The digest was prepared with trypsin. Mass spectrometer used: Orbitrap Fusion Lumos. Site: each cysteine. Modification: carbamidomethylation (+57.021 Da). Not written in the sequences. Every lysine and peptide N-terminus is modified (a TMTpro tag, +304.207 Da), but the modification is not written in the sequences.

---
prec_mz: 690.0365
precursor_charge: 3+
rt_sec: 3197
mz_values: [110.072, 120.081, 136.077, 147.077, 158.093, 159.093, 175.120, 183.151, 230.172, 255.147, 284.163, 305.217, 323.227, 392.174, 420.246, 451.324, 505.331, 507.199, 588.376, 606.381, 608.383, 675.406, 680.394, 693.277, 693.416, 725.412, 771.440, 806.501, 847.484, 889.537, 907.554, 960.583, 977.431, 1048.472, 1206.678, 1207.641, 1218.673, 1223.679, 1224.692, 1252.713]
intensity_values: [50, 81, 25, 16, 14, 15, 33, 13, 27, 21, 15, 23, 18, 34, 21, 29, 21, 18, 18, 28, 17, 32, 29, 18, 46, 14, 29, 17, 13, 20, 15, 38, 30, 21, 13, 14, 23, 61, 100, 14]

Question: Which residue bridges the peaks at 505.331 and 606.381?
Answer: Measured gap 101.050 versus residue mass 101.048: a match to threonine (T).

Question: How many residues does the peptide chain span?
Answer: Number of residues: 16.

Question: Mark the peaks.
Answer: {"y(1)": 175.120, "y(3)": 392.174, "y(4)": 507.199, "y(5)": 693.277, "y(8)": 977.431, "y(9)": 1048.472, "b(2)": 505.331, "b(3)": 606.381, "b(4)": 693.416, "b(5)": 806.501, "b(6)": 907.554, "y(1)-NH3": 158.093, "b(3)-H2O": 588.376, "b(4)-H2O": 675.406, "b(6)-H2O": 889.537, "immonium W": 159.093, "cleaved tag": 305.217}

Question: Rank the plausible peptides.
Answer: SLTSITLAGNLWDCGR
Reliability: near certain, 99%